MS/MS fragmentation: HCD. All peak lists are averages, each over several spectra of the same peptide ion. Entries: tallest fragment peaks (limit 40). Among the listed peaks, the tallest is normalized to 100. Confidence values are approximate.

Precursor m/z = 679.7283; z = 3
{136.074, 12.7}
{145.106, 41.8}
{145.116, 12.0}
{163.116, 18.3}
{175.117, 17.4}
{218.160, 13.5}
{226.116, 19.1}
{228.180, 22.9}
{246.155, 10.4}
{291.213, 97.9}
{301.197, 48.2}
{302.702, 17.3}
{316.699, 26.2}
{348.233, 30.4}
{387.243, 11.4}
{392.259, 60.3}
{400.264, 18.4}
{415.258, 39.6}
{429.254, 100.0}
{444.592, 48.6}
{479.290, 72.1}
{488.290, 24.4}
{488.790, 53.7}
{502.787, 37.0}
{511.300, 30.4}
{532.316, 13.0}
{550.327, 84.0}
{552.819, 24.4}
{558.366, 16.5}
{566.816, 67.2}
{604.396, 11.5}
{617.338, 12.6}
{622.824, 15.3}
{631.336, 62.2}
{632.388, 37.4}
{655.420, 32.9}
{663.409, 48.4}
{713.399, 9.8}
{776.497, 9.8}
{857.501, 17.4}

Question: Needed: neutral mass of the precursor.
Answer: Computed: 2036.163 Da. Method: (m/z − 1.00728) × 3.

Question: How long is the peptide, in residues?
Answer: Residues: 14.

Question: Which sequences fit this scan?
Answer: [+144.1021]-TNK[+144.1021]PQFQEIIASTK[+144.1021]
Confidence: 99%

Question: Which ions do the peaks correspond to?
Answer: 429.254: b5++, 291.213: y1, 550.327: y4, 479.290: y3, 566.816: b7++, 631.336: b8++, 392.259: y2, 663.409: y5, 145.106: tag ion, 632.388: b3, 502.787: b6++, 316.699: b3++, 226.116: int PQ, 857.501: b5, 622.824: b8-NH3++, 218.160: a1, 532.316: y4-H2O, 604.396: a3, 387.243: int NK[+144.1021], 246.155: b1, 776.497: y6